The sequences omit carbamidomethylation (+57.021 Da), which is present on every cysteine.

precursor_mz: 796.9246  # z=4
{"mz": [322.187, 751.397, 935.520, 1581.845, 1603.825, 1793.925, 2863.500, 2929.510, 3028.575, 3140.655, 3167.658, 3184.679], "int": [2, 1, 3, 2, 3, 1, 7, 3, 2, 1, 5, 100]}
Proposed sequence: RVPGSPTNLANRQPDFISFGLVGGRPEFR
ID confidence: possible, 60%
Not ruled out: none of these (possible, 40%)
Neutral mass: 3183.669 Da
Identified fragments: {"y2 +FR": 322.187, "y14": 1581.845, "y16 +PD": 1793.925, "y27": 2929.510, "y28 +V": 3028.575, "b15": 1603.825, "b27": 2863.500, "p": 3184.679}

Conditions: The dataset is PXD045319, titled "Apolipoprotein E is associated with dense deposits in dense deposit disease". Organism: Homo sapiens. Experimental condition: material: laser-microdissected glomeruli (FFPE kidney biopsy); clinical group: C3 glomerulonephritis. The peptides come from proteins digested with trypsin.